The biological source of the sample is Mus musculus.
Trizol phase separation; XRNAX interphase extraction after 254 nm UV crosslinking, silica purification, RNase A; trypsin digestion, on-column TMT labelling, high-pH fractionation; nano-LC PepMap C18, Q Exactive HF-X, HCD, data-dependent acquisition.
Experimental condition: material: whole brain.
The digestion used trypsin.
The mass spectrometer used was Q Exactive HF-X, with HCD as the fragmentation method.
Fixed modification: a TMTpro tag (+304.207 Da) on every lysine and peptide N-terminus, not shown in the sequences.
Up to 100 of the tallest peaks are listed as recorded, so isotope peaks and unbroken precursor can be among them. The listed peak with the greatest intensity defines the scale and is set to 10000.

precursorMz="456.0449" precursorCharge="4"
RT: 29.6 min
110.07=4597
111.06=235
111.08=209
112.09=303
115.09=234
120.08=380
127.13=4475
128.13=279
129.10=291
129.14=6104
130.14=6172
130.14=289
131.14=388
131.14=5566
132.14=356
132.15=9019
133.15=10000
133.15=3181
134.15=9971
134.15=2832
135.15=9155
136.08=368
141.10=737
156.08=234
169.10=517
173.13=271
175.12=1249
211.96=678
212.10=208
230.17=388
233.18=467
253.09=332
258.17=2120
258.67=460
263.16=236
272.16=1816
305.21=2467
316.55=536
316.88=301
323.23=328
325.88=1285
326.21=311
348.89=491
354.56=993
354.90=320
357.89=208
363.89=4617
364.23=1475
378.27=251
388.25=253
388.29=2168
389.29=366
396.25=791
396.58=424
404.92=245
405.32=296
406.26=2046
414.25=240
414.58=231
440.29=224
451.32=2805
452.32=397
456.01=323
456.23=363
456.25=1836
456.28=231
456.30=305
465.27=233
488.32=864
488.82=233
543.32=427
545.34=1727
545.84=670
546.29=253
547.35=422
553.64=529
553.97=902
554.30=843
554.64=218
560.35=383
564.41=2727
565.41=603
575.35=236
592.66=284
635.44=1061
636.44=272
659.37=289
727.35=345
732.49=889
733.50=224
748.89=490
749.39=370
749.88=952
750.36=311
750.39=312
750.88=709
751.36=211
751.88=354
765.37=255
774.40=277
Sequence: THKNPALK (99%)
Precursor mass error: +2.8 ppm; Explained intensity: 79%; Source protein: Adenylyl cyclase-associated protein 1 (Cap1, P40124); Protein positions: 279-286; Order not shown by the fragments: none
Explained peaks:
110.07: Imm-H
111.08: Imm-H isotope
127.13: tag reporter
128.13: tag reporter
129.14: tag reporter
130.14: tag reporter
130.14: tag reporter
131.14: tag reporter
131.14: tag reporter
132.14: tag reporter
132.15: tag reporter
133.15: tag reporter
133.15: tag reporter
134.15: tag reporter
134.15: tag reporter
135.15: tag reporter
141.10: internal PA-CO
169.10: internal PA
212.10: internal NP
263.16: b2-H2O^2+
272.16: b2^2+
305.21: cleaved tag
325.88: b3^3+
326.21: b3^3+ isotope
363.89: b4^3+
364.23: b4^3+ isotope
378.27: a1
396.25: b5^3+
396.58: b5^3+ isotope
406.26: b1
451.32: y1
452.32: y1 isotope
488.32: b3^2+
488.82: b3^2+ isotope
543.32: b2
545.34: b4^2+
545.84: b4^2+ isotope
547.35: internal KN
564.41: y2
565.41: y2 isotope
635.44: y3
636.44: y3 isotope
732.49: y4
733.50: y4 isotope